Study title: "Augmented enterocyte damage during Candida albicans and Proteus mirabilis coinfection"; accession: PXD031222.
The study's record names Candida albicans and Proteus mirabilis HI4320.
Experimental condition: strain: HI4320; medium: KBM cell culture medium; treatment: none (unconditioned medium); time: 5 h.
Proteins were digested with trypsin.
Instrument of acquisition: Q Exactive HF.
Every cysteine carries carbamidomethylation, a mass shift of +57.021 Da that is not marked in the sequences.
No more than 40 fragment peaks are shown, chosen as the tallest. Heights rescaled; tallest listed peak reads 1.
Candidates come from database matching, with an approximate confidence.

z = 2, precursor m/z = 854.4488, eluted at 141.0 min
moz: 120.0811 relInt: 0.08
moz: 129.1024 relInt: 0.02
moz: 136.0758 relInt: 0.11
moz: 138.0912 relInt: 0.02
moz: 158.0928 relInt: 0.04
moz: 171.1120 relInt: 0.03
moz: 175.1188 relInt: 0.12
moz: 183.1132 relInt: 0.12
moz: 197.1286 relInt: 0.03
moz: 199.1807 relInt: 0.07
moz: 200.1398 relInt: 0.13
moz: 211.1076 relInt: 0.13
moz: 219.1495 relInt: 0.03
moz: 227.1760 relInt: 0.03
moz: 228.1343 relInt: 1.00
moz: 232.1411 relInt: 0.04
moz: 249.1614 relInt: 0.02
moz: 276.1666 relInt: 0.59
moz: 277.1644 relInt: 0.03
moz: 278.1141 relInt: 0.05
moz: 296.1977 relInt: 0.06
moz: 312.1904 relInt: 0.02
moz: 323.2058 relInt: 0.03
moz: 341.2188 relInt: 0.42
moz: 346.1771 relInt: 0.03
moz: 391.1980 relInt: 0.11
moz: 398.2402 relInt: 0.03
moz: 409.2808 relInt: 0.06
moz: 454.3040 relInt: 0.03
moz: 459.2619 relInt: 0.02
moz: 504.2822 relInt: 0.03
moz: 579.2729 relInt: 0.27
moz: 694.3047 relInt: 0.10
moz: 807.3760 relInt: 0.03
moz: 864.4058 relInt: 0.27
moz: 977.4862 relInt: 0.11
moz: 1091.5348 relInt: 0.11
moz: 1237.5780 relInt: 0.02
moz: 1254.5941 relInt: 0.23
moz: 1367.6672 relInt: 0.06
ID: LNLIYNLGIDSTDTR, 0.99
Calculated monoisotopic mass: 1706.8839 Da
Share of listed intensity explained: 88%
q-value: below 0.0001
Organism: Proteus mirabilis
Measured neutral mass: 1706.883 Da
Residues whose order the peaks leave open: L1-N2, S11-T12
Marked peaks:
136.08	Y immonium
158.09	y1-NH3
171.11	int. LG
175.12	y1
199.18	int. LI-CO
200.14	a2
211.11	b2-NH3
227.18	int. LI
228.13	b2
276.17	y2
278.11	int. YN
323.21	b3-H2O
341.22	b3
391.20	y3
398.24	int. NLGI
454.30	b4
504.28	int. NLIY
579.27	y5
694.30	y6
807.38	y7
864.41	y8
977.49	y9
1091.53	y10
1237.58	y11-NH3
1254.59	y11
1367.67	y12